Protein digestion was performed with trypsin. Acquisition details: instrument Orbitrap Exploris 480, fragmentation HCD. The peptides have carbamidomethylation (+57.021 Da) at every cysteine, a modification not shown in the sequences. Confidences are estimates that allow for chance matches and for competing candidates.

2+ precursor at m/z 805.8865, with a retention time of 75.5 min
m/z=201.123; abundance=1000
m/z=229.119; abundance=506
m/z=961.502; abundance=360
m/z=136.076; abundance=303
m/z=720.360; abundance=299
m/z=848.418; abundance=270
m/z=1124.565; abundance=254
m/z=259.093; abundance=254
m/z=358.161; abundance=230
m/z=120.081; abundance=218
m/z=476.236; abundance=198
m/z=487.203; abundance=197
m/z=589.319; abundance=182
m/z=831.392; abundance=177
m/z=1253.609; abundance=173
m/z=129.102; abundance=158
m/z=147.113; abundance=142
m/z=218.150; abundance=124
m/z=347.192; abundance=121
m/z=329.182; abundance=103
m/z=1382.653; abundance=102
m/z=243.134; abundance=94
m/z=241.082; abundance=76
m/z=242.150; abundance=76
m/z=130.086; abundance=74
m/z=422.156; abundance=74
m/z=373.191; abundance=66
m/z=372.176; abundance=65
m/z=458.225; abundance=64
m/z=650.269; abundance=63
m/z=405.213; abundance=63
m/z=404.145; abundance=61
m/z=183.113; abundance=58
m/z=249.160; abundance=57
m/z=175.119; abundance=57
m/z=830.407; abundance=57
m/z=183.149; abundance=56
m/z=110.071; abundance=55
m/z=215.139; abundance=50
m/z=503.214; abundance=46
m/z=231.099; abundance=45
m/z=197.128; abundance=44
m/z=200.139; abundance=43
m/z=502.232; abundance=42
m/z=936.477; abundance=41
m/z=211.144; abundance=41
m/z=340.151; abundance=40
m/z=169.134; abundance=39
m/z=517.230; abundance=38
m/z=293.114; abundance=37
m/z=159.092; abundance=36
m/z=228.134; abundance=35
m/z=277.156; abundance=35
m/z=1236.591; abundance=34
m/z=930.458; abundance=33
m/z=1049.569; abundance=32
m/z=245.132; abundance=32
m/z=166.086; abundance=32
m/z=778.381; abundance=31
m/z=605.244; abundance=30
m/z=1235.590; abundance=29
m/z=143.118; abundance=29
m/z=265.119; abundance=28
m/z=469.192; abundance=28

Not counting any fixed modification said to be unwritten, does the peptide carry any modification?
Nope.

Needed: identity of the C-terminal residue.
Lysine, i.e. K.

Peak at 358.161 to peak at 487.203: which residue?
Gap: 129.042 | Match: glutamate (E) | Residue mass: 129.043

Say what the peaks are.
147.113  y1
218.150  y2
347.192  y3
476.236  y4
589.319  y5
720.360  y6
848.418  y7
961.502  y8
1124.565  y9
1253.609  y10
1382.653  y11
229.119  b2
358.161  b3
487.203  b4
650.269  b5
129.102  y1-H2O
130.086  y1-NH3
200.139  y2-H2O
329.182  y3-H2O
458.225  y4-H2O
830.407  y7-H2O
831.392  y7-NH3
1235.590  y10-H2O
1236.591  y10-NH3
340.151  b3-H2O
469.192  b4-H2O
201.123  a2
215.139  internal LE-CO
231.099  internal EE-CO
241.082  internal EE-H2O
242.150  internal LQ
243.134  internal LE
245.132  internal ML
249.160  internal YL-CO
259.093  internal EE
265.119  internal EY-CO
277.156  internal YL
293.114  internal EY
372.176  internal LEE
373.191  internal LQM
404.145  internal EEY-H2O
405.213  internal YLQ
422.156  internal EEY
502.232  internal QMLE
503.214  internal MLEE
136.076  Imm-Y

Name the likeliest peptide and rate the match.
* DLEEYLQMLEEAK - 0.99